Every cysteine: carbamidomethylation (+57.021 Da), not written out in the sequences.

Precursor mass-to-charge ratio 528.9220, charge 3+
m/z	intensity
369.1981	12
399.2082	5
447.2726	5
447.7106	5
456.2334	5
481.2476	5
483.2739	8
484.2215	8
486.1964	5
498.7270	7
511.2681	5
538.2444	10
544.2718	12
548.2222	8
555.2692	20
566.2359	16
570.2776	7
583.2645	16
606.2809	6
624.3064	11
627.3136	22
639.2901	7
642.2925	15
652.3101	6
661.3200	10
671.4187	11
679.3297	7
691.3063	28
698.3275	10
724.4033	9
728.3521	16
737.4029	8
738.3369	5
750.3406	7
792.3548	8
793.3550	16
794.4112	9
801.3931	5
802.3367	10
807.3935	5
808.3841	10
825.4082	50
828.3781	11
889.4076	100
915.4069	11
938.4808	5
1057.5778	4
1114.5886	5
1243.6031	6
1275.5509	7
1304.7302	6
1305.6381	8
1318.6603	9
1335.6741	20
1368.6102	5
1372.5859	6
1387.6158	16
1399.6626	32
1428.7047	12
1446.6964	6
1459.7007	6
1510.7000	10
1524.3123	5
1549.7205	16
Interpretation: GQM[Oxidation]LHIPTM[Oxidation]ENGPK [firm]
Modifications: oxidation on M3 and oxidation on M9 | Monoisotopic mass: 1583.7436 Da | Precursor error: +0.4 ppm | Intensity explained: 45% | Taxon: Mus musculus | Precursor neutral mass: 1583.744 Da
What each peak is: y5 = 544.2718, y6 = 691.3063, y7 = 792.3548, y8 = 889.4076, y10++ = 570.2776, y12 = 1399.6626, b5 = 583.2645, y7-CH4SO = 728.3521, y8-CH4SO = 825.4082, y12-CH4SO = 1335.6741, y13-NH3 = 1510.7000, b5-NH3 = 566.2359, a5 = 555.2692, internal-M[Oxidation]LHI = 511.2681

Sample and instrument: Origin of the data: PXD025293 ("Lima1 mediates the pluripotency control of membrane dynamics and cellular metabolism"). Sampled organism(s): Mus musculus. Experimental condition: treatment: proximity-dependent biotinylation of Lima1 interactors; extract: anti-biotin antibody enrichment of biotinylated peptides. For digestion, trypsin was used. Spectra from timsTOF Pro. Fragment peaks have been charge-reduced to 1+ wherever their charge could be determined.